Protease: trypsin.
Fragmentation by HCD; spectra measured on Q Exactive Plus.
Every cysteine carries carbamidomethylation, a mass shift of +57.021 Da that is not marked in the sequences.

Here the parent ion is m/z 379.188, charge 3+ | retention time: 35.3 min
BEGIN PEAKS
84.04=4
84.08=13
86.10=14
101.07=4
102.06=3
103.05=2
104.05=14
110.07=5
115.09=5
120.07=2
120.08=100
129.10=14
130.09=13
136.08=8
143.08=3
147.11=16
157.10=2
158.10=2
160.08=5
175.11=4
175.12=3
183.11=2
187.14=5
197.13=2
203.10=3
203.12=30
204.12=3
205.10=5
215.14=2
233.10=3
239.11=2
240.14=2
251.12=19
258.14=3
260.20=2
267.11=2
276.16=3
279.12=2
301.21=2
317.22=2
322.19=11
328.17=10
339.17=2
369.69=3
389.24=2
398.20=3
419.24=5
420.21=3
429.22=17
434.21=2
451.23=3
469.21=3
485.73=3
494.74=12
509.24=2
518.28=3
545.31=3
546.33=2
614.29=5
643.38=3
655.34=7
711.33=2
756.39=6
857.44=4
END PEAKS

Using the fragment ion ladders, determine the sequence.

The precursor has m/z 379.188 and charge 3+, which gives a neutral mass of 1134.542 Da.

We read the y series from the C-terminus, starting from water plus a proton (19.018):
y1 147.11: +128.09 = K
y2 276.16: +129.05 = E
y3 389.24: +113.08 = L/I
y4 518.28: +129.04 = E
y5 655.34: +137.06 = H
y6 756.39: +101.05 = T
y7 857.44: +101.05 = T
MH+ - last y ion: 278.11 = a gap, perhaps D + Y, or F + M

Result: [278.11 Da]TTHELEK, incomplete where a mass is shown. L is written for L/I.

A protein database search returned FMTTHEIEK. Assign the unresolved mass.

- FM: calculated 278.109, observed 278.11
Whole peptide: calculated 1134.538 Da, measured 1134.542.

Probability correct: 99%
Fragment annotation: y1 at 147.11 | y2 at 276.16 | y3 at 389.24 | y4 at 518.28 | y5 at 655.34 | y5(2+) at 328.17 | y6 at 756.39 | y7 at 857.44 | y7(2+) at 429.22 | y8(2+) at 494.74 | b2 at 279.12 | y1-H2O at 129.10 | y1-NH3 at 130.09 | y2-H2O at 258.14 | y6-H2O(2+) at 369.69 | y7-H2O(2+) at 420.21 | y8-H2O(2+) at 485.73 | a2 at 251.12 | int TT-CO at 175.11 | int TT at 203.10 | int MT-CO at 205.10 | int MT at 233.10 | int TH at 239.11 | int HE at 267.11 | int TTHE at 469.21 | int HEIE at 509.24 | imm E-H2O at 84.04 | imm K-NH3 at 84.08 | imm L/I at 86.10 | imm E at 102.06 | imm M at 104.05 | imm H at 110.07 | imm F at 120.08